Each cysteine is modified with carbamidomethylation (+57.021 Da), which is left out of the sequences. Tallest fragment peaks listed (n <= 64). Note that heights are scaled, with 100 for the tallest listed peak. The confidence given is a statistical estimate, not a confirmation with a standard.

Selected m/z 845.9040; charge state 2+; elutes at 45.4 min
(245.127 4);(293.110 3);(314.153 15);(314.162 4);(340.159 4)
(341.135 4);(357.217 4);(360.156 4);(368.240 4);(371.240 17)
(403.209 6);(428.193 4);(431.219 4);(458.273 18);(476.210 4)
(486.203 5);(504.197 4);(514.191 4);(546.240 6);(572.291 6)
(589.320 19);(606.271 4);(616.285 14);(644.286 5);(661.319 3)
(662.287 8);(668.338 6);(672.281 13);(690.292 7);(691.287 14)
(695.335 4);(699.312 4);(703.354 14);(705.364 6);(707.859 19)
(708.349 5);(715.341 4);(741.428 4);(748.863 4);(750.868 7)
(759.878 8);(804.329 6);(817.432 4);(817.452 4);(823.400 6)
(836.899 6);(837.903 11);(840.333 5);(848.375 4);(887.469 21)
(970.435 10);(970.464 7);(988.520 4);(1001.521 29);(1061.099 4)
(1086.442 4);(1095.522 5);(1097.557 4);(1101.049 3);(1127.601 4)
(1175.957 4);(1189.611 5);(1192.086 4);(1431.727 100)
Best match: DGSPFWNALNMSPVR
Probability correct: 0.99
Molecular formula: C75H111N21O22S | Precursor error: +0.1 ppm | Cleavages seen: 8 of 14 | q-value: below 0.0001 | Protein's organism: Caulobacter vibrioides | Precursor neutral mass: 1689.793 Da | Order taken from the database: D1-G2, P4-W6, A8-L9, P13-R15
Marked peaks:
(245.127 4) = internal PF;(293.110 3) = ?;(314.153 15) = ?;(314.162 4) = ?;(340.159 4) = ?
(341.135 4) = ?;(357.217 4) = ?;(360.156 4) = ?;(368.240 4) = ?;(371.240 17) = y3
(403.209 6) = ?;(428.193 4) = ?;(431.219 4) = ?;(458.273 18) = y4;(476.210 4) = ?
(486.203 5) = b5-H2O;(504.197 4) = ?;(514.191 4) = ?;(546.240 6) = ?;(572.291 6) = y5-NH3
(589.320 19) = y5;(606.271 4) = ?;(616.285 14) = internal PFWNA;(644.286 5) = ?;(661.319 3) = ?
(662.287 8) = ?;(668.338 6) = ?;(672.281 13) = b6-H2O;(690.292 7) = b6;(691.287 14) = ?
(695.335 4) = ?;(699.312 4) = ?;(703.354 14) = y6;(705.364 6) = ?;(707.859 19) = y12-NH3 2+
(708.349 5) = ?;(715.341 4) = ?;(741.428 4) = ?;(748.863 4) = ?;(750.868 7) = y13-H2O 2+
(759.878 8) = y13 2+;(804.329 6) = b7;(817.432 4) = ?;(817.452 4) = ?;(823.400 6) = ?
(836.899 6) = precursor-H2O 2+;(837.903 11) = ?;(840.333 5) = ?;(848.375 4) = ?;(887.469 21) = y8
(970.435 10) = b9-H2O;(970.464 7) = ?;(988.520 4) = ?;(1001.521 29) = y9;(1061.099 4) = ?
(1086.442 4) = ?;(1095.522 5) = ?;(1097.557 4) = ?;(1101.049 3) = ?;(1127.601 4) = ?
(1175.957 4) = ?;(1189.611 5) = ?;(1192.086 4) = ?;(1431.727 100) = y12

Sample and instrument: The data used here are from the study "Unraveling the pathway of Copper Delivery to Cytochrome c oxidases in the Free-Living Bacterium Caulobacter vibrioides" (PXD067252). Sample species: Caulobacter vibrioides NA1000. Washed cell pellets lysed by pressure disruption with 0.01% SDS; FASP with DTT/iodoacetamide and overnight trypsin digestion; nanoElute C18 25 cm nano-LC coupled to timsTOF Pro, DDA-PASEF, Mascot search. Sample details: strain: NA1000; material: whole cells. The sample was digested using trypsin. MS/MS acquired on timsTOF Pro.